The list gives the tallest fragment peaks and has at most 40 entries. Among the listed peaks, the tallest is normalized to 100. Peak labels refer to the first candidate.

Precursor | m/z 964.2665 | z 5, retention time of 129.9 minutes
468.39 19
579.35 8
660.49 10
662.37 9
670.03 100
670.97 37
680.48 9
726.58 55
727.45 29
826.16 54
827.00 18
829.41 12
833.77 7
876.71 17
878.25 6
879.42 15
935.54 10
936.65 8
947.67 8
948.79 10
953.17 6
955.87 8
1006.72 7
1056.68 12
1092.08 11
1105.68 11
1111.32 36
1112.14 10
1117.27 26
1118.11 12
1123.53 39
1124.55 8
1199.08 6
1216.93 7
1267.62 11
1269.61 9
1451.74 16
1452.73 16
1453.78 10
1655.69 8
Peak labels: y(2) +QK[TMTpro] at 579.35, y(3) +T at 680.48, y(6) +PGT at 935.54, y(6) 2+ at 468.39, y(7) +A at 1006.72, y(13) 2+ at 826.16, y(14) 2+ +T at 876.71, y(16) 2+ +GS at 948.79, y(18) 2+ +TD at 1056.68, b(5) at 879.42, b(8) +MEQ at 1267.62, b(9) 2+ +A at 670.03, b(10) +I at 1451.74, b(10) 2+ at 726.58, y(3)-H2O at 662.37, y(6) isotope at 936.65, b(10) isotope at 1452.73
What it could be:
* [TMTpro]-SQEMVMEQAIPPDSVETPTDSETDGSTPVADFDAPGTTQK[TMTpro] (90%)
Mods: a TMTpro tag on the N-terminus and a TMTpro tag on K40 | Chemical formula: C191[13C]14H324N46[15N]4O78S2 | Theoretical neutral mass: 4816.2716 Da | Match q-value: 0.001 | From protein: A-kinase anchor protein 12 (AKAP12, Q02952) | Position in protein: 1149-1188 | Taxon: Homo sapiens | Neutral mass: 4816.296 Da

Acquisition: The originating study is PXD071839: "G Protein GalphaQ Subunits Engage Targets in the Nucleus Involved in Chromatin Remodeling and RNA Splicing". The sample derives from Homo sapiens. Experimental condition: strain: HEK293A; material: cells; extract: streptavidin pulldown of biotinylated proteins; multiplexed conditions: Galphaq(Q209L)-TurboID, Galphaq(wild type)-TurboID, TurboID-CaaX control. The proteins were cleaved with trypsin. Recorded with CID fragmentation (instrument: Orbitrap Fusion). The fragment scans are low resolution (about ±0.5 m/z).